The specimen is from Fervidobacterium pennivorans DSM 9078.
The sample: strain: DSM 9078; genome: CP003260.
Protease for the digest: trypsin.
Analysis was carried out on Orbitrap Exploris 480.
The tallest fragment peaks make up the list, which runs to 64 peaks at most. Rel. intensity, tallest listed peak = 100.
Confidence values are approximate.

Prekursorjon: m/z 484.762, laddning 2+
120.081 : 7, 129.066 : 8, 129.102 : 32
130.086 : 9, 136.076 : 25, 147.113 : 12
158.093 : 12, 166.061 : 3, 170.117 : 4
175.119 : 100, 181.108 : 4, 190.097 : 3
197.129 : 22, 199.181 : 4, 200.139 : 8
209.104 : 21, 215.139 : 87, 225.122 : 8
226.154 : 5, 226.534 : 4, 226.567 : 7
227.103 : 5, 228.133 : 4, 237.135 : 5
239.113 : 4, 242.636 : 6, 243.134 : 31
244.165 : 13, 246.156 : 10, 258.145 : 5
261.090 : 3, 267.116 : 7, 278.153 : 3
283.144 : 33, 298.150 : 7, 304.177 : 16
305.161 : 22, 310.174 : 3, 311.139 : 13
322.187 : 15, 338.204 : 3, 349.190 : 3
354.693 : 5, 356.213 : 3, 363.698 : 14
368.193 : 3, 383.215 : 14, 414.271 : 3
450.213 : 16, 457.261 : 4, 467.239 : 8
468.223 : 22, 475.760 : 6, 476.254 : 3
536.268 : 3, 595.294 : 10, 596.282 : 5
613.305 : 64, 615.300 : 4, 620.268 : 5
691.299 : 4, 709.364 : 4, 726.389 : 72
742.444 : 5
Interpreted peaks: y1 +R at 175.12, y2 +A at 246.16, y3 +H at 383.22, y4^2 +T at 242.64, y5 +E at 613.31, y6 +I at 726.39, y6^2 at 363.70, b2 +EI at 243.13, y1-NH3 at 158.09, y4-NH3 at 467.24, y5-H2O at 595.29, y5-NH3 at 596.28, y5-H2O^2 at 298.15, y6-NH3 at 709.36, y6-H2O^2 at 354.69, b2-H2O at 225.12, b3-H2O at 338.20, a2 at 215.14, p-H2O^2 at 475.76, p-NH3^2 at 476.25, HA-CO internal at 181.11, HA internal at 209.10, TH internal at 239.11
Rank 1: EIIETHAR
Probability correct: 0.99
Elemental formula: C41H69N13O14
Calculated monoisotopic mass: 967.5087 Da
Explained intensity: 57%
Backbone bonds with an ion: 6 of 7
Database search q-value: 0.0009
Source protein: Large ribosomal subunit protein uL5 (rplE, H9UD85)
Protein positions: 52-59
Organism: Fervidobacterium pennivorans
Residues the ladder does not order: E1-I2